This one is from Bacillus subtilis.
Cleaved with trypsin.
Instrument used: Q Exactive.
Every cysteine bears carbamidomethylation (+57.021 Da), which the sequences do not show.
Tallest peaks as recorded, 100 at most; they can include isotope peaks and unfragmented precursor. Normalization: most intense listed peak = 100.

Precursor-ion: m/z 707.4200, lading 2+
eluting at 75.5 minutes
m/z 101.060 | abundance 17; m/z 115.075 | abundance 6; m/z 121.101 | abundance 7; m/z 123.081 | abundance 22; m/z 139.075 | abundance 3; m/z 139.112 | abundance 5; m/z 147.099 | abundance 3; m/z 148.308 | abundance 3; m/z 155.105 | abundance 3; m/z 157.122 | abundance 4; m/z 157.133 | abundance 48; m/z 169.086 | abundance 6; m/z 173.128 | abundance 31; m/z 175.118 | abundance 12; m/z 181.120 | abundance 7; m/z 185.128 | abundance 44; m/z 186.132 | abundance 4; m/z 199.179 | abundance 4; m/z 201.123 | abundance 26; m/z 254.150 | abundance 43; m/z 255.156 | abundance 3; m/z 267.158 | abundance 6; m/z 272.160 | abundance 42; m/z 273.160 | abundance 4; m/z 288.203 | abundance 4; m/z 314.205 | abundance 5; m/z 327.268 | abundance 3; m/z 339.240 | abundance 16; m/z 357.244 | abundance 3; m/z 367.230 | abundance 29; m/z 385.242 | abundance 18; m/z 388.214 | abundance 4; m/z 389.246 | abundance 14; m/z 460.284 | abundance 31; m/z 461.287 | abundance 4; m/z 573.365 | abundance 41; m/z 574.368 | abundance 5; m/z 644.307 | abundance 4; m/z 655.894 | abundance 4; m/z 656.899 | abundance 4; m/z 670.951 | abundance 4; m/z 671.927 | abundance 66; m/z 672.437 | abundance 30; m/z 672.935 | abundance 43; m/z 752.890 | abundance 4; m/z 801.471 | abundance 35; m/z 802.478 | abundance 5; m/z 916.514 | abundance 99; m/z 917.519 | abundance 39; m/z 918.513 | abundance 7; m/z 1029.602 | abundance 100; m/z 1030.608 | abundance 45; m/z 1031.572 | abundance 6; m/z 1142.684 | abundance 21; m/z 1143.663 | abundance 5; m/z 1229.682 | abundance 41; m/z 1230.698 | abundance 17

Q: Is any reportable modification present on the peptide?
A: No modifications to list.

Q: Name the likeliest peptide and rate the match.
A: ALSILDEVIATIR - firm, 99%

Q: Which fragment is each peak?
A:
157.133 → a2
173.128 → internal-LS-CO
175.118 → y1
185.128 → b2
186.132 → b2 13C
201.123 → internal-LS
254.150 → b3-H2O
255.156 → b3-H2O 13C
272.160 → b3
288.203 → y2
314.205 → internal-LSI
367.230 → b4-H2O
385.242 → b4
389.246 → y3
460.284 → y4
461.287 → y4 13C
573.365 → y5
574.368 → y5 13C
672.437 → y6
801.471 → y7
802.478 → y7 13C
916.514 → y8
917.519 → y8 13C
1029.602 → y9
1030.608 → y9 13C
1142.684 → y10
1229.682 → y11